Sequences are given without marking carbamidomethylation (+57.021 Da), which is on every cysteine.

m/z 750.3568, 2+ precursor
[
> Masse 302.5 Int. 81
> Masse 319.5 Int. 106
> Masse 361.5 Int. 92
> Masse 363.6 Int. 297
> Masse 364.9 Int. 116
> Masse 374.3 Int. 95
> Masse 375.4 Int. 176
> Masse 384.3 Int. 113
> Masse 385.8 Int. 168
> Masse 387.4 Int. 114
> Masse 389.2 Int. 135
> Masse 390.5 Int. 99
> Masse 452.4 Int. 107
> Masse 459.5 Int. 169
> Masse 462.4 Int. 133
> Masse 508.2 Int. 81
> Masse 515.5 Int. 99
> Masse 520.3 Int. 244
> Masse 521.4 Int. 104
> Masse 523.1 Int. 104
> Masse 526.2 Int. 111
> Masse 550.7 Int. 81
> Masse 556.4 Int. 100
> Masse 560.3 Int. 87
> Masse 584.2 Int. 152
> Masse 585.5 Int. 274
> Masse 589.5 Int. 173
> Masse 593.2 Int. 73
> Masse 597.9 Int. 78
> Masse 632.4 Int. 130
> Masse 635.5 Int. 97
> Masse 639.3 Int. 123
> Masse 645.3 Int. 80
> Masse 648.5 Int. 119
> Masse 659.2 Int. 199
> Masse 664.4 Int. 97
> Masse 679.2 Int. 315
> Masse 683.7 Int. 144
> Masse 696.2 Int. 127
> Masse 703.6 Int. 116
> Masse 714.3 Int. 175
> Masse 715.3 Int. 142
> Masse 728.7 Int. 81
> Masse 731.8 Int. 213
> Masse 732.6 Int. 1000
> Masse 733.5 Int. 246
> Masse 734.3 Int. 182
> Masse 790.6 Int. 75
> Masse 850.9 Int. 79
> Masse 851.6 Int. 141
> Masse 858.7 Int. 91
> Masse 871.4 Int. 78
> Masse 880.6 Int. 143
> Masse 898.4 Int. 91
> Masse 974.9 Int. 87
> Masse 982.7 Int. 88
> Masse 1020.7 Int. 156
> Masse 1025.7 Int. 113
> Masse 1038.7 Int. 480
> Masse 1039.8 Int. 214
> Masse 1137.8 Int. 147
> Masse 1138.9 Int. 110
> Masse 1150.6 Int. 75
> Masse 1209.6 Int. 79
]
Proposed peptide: NTFVGTFTPEDGSK - 0.90
Mods: none
Chemical formula: C66H98N16O24
Protein's organism: Streptomyces lividans
Precursor neutral mass: 1498.699 Da
Labelled peaks:
mz,ion
462.4,b4
632.4,y6
733.5,y7
851.6,b8-17
880.6,y8
1038.7,y10
1039.8,y10 isotope
1137.8,y11
1138.9,y11 isotope
1209.6,b11

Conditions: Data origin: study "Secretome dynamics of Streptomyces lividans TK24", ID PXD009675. The sample material stems from Streptomyces lividans TK24. The sample: strain: TK24; material: culture supernatant (secretome); medium: minimal medium; time: late-log exponential phase; method: in-solution digestion. The peptides come from proteins digested with trypsin. Fragmentation: CID. Expect fragment mass errors of up to 0.5 m/z.